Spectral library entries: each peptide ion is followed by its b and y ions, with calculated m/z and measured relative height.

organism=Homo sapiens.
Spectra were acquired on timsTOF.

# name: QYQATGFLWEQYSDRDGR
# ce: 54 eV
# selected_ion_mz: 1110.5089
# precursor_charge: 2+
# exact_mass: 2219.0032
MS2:
292.129(100%) b2
420.188(57%) b3
491.225(75%) b4
503.268(63%) y4
592.273(80%) b5
END

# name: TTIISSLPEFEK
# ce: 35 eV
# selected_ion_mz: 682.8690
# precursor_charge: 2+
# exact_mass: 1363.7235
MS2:
316.187(25%) b3
423.224(100%) y3
429.271(44%) b4
516.303(66%) b5
603.335(51%) b6
649.319(55%) y5
762.403(28%) y6
849.435(17%) y7
936.467(72%) y8
1049.551(78%) y9
1162.635(27%) y10
END

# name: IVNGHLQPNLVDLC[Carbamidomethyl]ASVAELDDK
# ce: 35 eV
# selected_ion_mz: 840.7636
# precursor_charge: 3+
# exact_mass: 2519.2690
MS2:
377.167(25%) y3
487.264(32%) b9 2+
490.251(47%) y4
554.253(43%) y10 2+
610.795(100%) y11 2+
619.293(48%) y5
690.330(74%) y6
789.399(62%) y7
876.431(41%) y8
879.933(37%) y16 2+
915.980(25%) b17 2+
947.468(45%) y9
1107.499(32%) y10
1130.076(72%) b21 2+
1335.610(35%) y12
END

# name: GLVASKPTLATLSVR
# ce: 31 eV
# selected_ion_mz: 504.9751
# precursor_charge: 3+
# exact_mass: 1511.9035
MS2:
274.187(82%) y2
288.179(97%) y5 2+
361.219(76%) y3
428.250(100%) b5
474.303(60%) y4
479.290(70%) y9 2+
543.338(58%) y10 2+
575.351(70%) y5
586.854(74%) y11 2+
646.388(43%) y6
671.906(43%) y13 2+
754.446(20%) b8
759.472(30%) y7
860.520(34%) y8
957.573(96%) y9
END

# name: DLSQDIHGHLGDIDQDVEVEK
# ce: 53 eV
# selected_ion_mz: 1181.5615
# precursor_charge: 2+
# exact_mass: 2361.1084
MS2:
316.150(69%) b3
504.266(61%) y4
559.236(68%) b5
603.335(71%) y5
718.362(78%) y6
809.379(18%) b7
846.420(33%) y7
866.400(66%) b8
961.447(100%) y8
1003.459(41%) b9
1074.531(38%) y9
1116.543(25%) b10
1173.565(58%) b11
END

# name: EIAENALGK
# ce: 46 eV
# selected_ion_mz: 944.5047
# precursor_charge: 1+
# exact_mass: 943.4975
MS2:
317.218(100%) y3
443.214(48%) b4
502.298(70%) y5
557.257(52%) b5
628.294(73%) b6
631.341(62%) y6
702.378(53%) y7
741.378(72%) b7
798.399(36%) b8
END

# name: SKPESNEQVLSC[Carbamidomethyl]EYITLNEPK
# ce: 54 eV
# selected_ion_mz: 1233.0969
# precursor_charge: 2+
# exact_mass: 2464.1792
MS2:
600.335(12%) y5
643.305(40%) b6
701.383(100%) y6
900.406(50%) b8
977.530(71%) y8
1112.558(62%) b10
1266.604(52%) y10
END

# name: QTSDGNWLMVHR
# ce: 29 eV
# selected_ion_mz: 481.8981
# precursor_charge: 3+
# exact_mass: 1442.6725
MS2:
230.114(17%) b2
312.178(28%) y2
411.246(43%) y3
421.229(34%) y6 2+
506.761(82%) y8 2+
542.287(100%) y4
564.274(36%) y9 2+
603.237(28%) b6
655.371(58%) y5
789.316(12%) b7
841.450(32%) y6
955.493(24%) y7
1012.515(14%) y8
1127.542(33%) y9
END

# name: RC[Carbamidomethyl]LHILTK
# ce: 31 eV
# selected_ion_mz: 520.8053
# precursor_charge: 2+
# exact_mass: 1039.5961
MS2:
248.160(53%) y2
317.139(10%) b2
361.245(54%) y3
430.223(36%) b3
567.282(100%) b4
611.388(32%) y5
680.366(47%) b5
793.450(52%) b6
884.502(21%) y7
894.498(13%) b7
END

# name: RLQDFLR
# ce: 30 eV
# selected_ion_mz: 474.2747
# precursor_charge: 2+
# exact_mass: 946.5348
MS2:
435.271(57%) y3
513.278(68%) b4
550.298(64%) y4
660.346(100%) b5
678.357(74%) y5
773.430(10%) b6
791.441(64%) y6
END

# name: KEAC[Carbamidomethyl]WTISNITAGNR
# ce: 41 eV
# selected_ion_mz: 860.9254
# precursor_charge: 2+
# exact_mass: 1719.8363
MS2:
346.183(97%) y3
417.220(78%) y4
675.292(35%) b5
745.395(100%) y7
832.427(72%) y8
945.511(81%) y9
1046.559(83%) y10
1392.669(16%) y12
END

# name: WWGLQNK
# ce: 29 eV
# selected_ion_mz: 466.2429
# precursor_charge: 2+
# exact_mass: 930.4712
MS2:
261.156(100%) y2
373.166(72%) b2
389.214(59%) y3
502.298(40%) y4
543.271(33%) b4
559.320(48%) y5
745.399(62%) y6
785.373(13%) b6
END

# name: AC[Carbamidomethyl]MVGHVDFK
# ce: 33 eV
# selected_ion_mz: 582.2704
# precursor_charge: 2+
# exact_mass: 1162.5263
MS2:
294.181(42%) y2
363.116(68%) b3
409.208(28%) y3
508.277(41%) y4
645.336(41%) y5
656.264(41%) b6
702.357(67%) y6
755.333(48%) b7
801.425(100%) y7
870.360(49%) b8
932.466(70%) y8
1017.428(60%) b9
1092.496(62%) y9
END

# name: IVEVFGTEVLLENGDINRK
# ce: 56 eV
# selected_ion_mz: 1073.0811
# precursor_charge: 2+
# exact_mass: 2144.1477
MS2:
342.202(100%) b3
441.271(32%) b4
530.341(49%) y4
588.339(24%) b5
645.368(38%) y5
702.389(59%) y6
746.408(10%) b7
875.451(31%) b8
974.519(39%) b9
1399.754(26%) y12
END